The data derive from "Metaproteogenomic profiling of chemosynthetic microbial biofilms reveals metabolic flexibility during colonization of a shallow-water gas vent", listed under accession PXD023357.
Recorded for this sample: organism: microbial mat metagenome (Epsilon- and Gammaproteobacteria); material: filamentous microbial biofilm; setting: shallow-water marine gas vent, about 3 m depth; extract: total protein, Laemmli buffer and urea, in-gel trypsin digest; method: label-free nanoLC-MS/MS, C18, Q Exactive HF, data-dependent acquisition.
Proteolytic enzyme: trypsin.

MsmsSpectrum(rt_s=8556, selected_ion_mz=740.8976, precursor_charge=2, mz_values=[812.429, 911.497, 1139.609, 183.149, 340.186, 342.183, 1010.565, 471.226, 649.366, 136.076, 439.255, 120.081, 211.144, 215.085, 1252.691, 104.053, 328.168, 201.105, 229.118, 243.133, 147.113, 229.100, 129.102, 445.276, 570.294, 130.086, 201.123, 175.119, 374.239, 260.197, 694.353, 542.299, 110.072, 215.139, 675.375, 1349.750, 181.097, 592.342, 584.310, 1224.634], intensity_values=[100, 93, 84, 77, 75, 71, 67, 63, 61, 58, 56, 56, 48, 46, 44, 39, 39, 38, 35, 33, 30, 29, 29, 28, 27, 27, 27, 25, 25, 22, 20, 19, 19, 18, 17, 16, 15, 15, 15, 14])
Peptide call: MPLEVVYGFANLK, probability 0.50; else MPIEVVYGFANLK, probability 0.50
The sequence fits with Ile and with Leu.
Identified fragments (best match):
ion	m/z
Imm-M	104.053
Imm-F	120.081
y1-18	129.102
y1-17	130.086
Imm-Y	136.076
y1	147.113
int. PL-28	183.149
a2	201.105
int. EV-28	201.123
int. PL	211.144
int. LE-28	215.139
b2	229.100
int. EV	229.118
int. LE	243.133
y2	260.197
int. PLE	340.186
b3	342.183
y3	374.239
int. PLEV	439.255
y4	445.276
b4	471.226
a5	542.299
b5	570.294
y5	592.342
y6	649.366
y12(2+)	675.375
y7	812.429
y8	911.497
y9	1010.565
y10	1139.609
y11	1252.691
y12	1349.750